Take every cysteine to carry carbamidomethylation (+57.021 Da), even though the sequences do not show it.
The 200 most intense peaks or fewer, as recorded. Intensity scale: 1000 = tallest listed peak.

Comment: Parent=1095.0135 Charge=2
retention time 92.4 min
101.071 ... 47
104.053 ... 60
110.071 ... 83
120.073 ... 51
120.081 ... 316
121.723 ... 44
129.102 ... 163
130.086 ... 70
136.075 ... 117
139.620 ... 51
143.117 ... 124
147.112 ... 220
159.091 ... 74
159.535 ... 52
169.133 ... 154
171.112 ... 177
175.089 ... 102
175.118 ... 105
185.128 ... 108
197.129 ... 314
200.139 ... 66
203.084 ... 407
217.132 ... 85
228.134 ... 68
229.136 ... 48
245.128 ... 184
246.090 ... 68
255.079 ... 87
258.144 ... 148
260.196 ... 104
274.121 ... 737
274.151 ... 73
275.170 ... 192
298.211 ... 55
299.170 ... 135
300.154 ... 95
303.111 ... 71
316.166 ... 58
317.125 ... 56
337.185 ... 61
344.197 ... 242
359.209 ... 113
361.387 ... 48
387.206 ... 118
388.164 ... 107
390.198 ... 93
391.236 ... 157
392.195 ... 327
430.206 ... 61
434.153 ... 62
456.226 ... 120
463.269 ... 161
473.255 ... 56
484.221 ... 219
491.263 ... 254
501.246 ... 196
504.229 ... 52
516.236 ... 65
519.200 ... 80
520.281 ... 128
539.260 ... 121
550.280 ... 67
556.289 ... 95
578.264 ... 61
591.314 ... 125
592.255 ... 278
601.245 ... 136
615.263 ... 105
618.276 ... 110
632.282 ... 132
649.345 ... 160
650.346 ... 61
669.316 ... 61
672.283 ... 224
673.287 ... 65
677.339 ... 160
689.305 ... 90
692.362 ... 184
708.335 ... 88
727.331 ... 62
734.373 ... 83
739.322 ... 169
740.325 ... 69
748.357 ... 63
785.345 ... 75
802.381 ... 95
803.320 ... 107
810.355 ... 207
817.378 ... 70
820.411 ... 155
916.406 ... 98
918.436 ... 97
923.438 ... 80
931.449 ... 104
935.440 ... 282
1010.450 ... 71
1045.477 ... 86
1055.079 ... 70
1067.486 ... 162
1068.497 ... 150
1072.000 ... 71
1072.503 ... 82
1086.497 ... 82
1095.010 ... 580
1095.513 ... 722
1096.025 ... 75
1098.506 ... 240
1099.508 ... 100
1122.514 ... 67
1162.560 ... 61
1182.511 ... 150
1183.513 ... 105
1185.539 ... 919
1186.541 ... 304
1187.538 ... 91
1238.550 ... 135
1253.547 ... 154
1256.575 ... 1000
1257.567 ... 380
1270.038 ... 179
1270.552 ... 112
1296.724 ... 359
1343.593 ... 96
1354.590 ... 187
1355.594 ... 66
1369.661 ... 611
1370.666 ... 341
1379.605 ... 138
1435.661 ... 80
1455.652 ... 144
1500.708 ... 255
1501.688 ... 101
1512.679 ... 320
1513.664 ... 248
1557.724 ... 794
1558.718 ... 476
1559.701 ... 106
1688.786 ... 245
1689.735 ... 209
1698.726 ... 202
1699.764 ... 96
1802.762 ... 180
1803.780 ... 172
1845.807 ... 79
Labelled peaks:
Imm-Q 101.071
Imm-M 104.053
y1-18 129.102
y1-17 130.086
Imm-Y 136.075
y1 147.112
a2 175.089
internal AL 185.128
internal LN-28 200.139
b2 203.084
internal LN 228.134
internal NM 246.090
y2 260.196
b3 274.121
internal ALN 299.170
internal NMG 303.111
internal MAL 316.166
a4 359.209
b4 387.206
y3 391.236
internal NMGM 434.153
a5 473.255
b5-17 484.221
b5 501.246
y4 520.281
y5 591.314
b6-17 615.263
b6 632.282
b7-17 672.283
b7-17 iso1 673.287
b7 689.305
y6 692.362
b8-17 803.320
y7 820.411
b9-17 916.406
y8 935.440
p-17(2+) 1086.497
p(2+) 1095.010
p(2+) iso1 1095.513
y9 1098.506
y9 iso1 1099.508
y10 1185.539
y10 iso1 1186.541
y10 iso2 1187.538
y11 1256.575
y12 1369.661
y12 iso1 1370.666
y13 1500.708
y14 1557.724
y14 iso1 1558.718
Best hit: AMALNMGMLASYDQTAEMLK
Match probability: 99%
Runners-up: none close
Molecular formula: C92H153N23O30S4
Calculated monoisotopic mass: 2188.0037 Da
Precursor error: +4.0 ppm
Intensity explained: 50%
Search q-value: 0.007
Source protein: Uncharacterized protein (AXG93_1615s1000, A0A176VUL2)
Residues: 182-201
Organism: Marchantia polymorpha
Observed mass: 2188.012 Da
Apparently also in the isolation window: VPFFWGTTADGSLAFSDDQK (2+, m/z 1095.01): b2 197.129, y2 275.170, b3 344.197, y3 390.198, b4 491.263, y5 592.255, b5 677.339, y6 739.322, y7 810.355, y8 923.438, b10 1122.514, y14 1455.652, y15 1512.679

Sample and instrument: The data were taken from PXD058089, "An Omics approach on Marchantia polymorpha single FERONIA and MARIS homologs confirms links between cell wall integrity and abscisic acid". Species sampled: Marchantia polymorpha. Sample details: run type: fraction series; material: thallus with rhizoids; pooled conditions: Tak-1, Tak-2, Mpfer-1, Mpmri-1; extract: strong cation exchange fractionation; fraction: SCX fraction 8. Enzyme: trypsin. Fragmentation: HCD; instrument: Q Exactive Plus.